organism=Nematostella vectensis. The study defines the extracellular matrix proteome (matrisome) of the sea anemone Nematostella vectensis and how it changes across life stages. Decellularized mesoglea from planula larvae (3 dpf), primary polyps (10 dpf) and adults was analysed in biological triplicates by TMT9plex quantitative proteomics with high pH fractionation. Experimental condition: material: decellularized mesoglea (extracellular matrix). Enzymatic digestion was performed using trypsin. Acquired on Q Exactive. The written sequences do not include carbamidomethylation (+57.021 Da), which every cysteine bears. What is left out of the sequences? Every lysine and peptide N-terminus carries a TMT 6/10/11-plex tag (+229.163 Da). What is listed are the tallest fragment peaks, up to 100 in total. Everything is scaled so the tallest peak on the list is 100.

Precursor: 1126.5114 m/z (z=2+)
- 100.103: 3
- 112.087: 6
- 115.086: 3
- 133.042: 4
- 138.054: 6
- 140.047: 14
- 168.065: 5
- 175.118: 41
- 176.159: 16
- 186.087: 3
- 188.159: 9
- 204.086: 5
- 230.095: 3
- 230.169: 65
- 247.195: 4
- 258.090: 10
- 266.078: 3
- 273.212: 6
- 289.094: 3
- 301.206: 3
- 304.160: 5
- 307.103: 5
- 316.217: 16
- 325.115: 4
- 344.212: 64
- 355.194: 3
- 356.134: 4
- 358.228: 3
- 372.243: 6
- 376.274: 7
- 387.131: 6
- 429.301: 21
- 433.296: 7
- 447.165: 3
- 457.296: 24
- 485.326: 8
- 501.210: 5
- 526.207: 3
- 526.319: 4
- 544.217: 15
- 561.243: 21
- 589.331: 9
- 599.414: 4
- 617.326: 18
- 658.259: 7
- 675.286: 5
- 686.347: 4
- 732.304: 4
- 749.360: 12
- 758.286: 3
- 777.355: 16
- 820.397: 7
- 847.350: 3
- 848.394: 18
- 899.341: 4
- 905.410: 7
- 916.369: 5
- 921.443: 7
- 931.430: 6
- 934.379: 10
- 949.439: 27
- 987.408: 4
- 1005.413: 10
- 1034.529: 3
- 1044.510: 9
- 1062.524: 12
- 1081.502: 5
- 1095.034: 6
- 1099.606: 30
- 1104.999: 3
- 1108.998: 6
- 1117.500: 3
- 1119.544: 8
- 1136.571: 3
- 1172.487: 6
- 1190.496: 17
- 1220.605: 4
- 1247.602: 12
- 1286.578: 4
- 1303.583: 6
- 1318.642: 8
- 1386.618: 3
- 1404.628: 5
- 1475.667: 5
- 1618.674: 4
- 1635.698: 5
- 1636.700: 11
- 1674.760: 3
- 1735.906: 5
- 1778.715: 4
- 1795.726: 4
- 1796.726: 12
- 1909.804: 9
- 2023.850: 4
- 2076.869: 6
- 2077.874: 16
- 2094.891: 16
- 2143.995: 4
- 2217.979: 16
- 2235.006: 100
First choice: NLCCATIGQAW(ox)GNPCER [0.90]
Modifications: oxidation on W11
Formula: C89[13C]4H147N28[15N]O30S3
Calculated monoisotopic mass: 2251.0135 Da
Error: -2.3 ppm
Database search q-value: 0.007
Observed mass: 2251.008 Da
Stretches of unproven order: P14-C15
Fragment assignments:
- y1, 175.118
- y2, 304.160
- y4, 561.243
- y5, 675.286
- y6, 732.304
- y7, 934.379
- y8, 1005.413
- y10, 1190.496
- y11, 1303.583
- y12, 1404.628
- y13, 1475.667
- y14, 1635.698
- y15, 1795.726
- b1, 344.212
- b2, 457.296
- b3, 617.326
- b4, 777.355
- b5, 848.394
- b6, 949.439
- b7, 1062.524
- b8, 1119.544
- b9, 1247.602
- b10, 1318.642
- y3-NH3, 447.165
- y4-NH3, 544.217
- y5-NH3, 658.259
- y7-H2O, 916.369
- y8-H2O, 987.408
- y10-H2O, 1172.487
- y12-H2O, 1386.618
- y14-NH3, 1618.674
- b6-H2O, 931.430
- b7-H2O, 1044.510
- b13-NH3, 1674.760
- a1, 316.217
- a2, 429.301
- a3, 589.331
- a4, 749.360
- a5, 820.397
- a6, 921.443
- a7, 1034.529
- parent-H2O++, 1117.500
- GQ internal, 186.087
- PC-CO internal, 230.095
- PC internal, 258.090
- PCE internal, 387.131
- imm R-NH3, 112.087
- imm C(cam), 133.042
- intact tag, 230.169